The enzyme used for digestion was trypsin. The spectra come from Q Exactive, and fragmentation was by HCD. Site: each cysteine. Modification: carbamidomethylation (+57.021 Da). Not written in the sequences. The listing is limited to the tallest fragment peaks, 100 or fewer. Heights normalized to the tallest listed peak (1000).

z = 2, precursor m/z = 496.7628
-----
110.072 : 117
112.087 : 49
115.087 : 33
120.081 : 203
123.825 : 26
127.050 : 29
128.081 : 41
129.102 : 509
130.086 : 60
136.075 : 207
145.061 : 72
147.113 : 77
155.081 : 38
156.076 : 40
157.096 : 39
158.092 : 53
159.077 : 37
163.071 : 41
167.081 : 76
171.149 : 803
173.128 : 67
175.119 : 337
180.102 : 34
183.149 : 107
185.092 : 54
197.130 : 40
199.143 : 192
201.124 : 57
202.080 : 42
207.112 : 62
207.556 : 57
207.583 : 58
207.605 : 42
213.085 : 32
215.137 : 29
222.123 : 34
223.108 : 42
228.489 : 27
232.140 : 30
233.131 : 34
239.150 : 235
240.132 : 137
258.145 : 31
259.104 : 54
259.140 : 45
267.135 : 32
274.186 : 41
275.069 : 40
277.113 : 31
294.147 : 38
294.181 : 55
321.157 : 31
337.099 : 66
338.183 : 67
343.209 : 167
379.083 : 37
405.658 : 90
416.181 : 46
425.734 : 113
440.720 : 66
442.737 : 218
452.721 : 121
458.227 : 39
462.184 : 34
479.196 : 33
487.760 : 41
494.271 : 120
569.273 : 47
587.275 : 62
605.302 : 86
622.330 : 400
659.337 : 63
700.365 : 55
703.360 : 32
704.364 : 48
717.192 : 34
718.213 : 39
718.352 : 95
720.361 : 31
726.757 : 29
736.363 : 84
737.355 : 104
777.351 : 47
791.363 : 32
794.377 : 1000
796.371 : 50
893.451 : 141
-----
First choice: VVGDQGVYR
P(correct): 99%
Elemental formula: C43H69N13O14
Mass error: +2.4 ppm
Share of listed intensity explained: 50%
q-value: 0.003
Order not fixed by the main ion series: G6-V7
Assignments:
794.377 → y7
171.149 → a2
129.102 → int VG-CO
622.330 → y5
175.119 → y1
136.075 → imm Y
199.143 → b2
893.451 → y8
494.271 → y4
737.355 → y6
605.302 → y5-NH3
338.183 → y2
158.092 → y1-NH3
112.087 → imm R-NH3
777.351 → y7-NH3
487.760 → precursor-H2O++
157.096 → int VG
321.157 → y2-NH3